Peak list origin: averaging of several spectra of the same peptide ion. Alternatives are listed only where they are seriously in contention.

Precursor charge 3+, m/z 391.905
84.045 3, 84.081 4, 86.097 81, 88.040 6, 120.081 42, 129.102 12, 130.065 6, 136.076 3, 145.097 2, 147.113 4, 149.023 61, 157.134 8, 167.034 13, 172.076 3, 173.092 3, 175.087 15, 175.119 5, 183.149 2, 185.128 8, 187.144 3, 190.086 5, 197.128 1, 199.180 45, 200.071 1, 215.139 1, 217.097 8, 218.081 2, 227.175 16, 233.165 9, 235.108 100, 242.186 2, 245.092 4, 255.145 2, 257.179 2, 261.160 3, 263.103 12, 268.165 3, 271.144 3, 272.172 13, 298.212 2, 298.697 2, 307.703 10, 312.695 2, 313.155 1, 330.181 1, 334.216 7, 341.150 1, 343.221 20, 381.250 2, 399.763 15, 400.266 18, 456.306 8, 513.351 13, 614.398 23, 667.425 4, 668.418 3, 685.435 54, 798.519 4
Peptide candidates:
1. DFLIATLKPR (0.99)
Modified residues: none
Elemental formula: C55H92N14O14
Theoretical neutral mass: 1172.6917 Da
Backbone bonds with an ion: 8 of 9
From protein: Fumarate reductase iron-sulfur subunit (frdB, P0AC47)
Order taken from the database: D1-F2
Ion assignments:
- 84.081: imm. K-NH3
- 86.097: imm. L/I
- 88.040: a1
- 120.081: imm. F
- 145.097: int AT-CO
- 157.134: int IA-CO
- 173.092: int AT
- 175.119: y1
- 185.128: int IA
- 187.144: int TL-CO
- 197.128: int TL-H2O
- 199.180: int LI-CO
- 215.139: int TL
- 227.175: int LI
- 233.165: int FL-CO
- 235.108: a2
- 242.186: int LK
- 245.092: b2-H2O
- 255.145: y2-NH3
- 257.179: y4 2+
- 261.160: int FL
- 263.103: b2
- 272.172: y2
- 298.212: int LIA
- 298.697: y5-H2O 2+
- 307.703: y5 2+
- 334.216: y6-H2O 2+
- 343.221: y6 2+
- 399.763: y7 2+
- 400.266: y3
- 456.306: y8 2+
- 513.351: y4
- 614.398: y5
- 667.425: y6-H2O
- 668.418: y6-H2O iso1
- 685.435: y6
- 798.519: y7

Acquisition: The sample is from Escherichia coli. Fragmentation by HCD.